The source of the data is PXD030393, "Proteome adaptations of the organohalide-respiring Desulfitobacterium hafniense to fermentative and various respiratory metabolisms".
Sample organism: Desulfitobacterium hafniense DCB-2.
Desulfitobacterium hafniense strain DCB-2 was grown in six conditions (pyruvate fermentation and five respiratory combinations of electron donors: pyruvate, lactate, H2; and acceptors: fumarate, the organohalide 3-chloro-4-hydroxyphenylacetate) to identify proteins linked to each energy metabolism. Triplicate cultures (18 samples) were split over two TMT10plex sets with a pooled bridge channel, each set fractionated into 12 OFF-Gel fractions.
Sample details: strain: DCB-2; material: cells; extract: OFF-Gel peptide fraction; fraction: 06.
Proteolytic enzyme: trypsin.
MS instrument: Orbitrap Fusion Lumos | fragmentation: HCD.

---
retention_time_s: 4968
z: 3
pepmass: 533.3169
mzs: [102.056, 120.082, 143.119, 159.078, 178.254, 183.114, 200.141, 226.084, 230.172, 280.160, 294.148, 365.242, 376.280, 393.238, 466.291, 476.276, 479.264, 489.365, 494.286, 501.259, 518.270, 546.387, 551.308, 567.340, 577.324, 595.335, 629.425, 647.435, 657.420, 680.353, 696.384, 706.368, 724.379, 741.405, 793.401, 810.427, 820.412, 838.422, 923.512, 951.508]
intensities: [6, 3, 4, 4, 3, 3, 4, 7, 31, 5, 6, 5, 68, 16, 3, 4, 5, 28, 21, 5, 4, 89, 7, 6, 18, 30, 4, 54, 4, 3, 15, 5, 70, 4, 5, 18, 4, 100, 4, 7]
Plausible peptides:
  [+229.1629]-YTTENLTGLK[+229.1629] - firm, 99%
Modifications: a TMT 6/10/11-plex tag on the N-terminus and a TMT 6/10/11-plex tag on K10; Molecular formula: C66[13C]8H122N14[15N]2O22; Theoretical neutral mass: 1596.9129 Da; Share of listed intensity explained: 90%; Backbone bonds with an ion: 9 of 9; Taxon: Desulfitobacterium hafniense; Residues the ladder does not order: none
Ions assigned: 102.056 is immonium E; 159.078 is internal-TG; 230.172 is cleaved tag; 365.242 is a1; 376.280 is y1; 393.238 is b1; 466.291 is a2; 476.276 is b2-H2O; 489.365 is y2; 494.286 is b2; 546.387 is y3; 567.340 is a3; 577.324 is b3-H2O; 595.335 is b3; 629.425 is y4-H2O; 647.435 is y4; 696.384 is a4; 706.368 is b4-H2O; 724.379 is b4; 810.427 is a5; 820.412 is b5-H2O; 838.422 is b5; 923.512 is a6; 951.508 is b6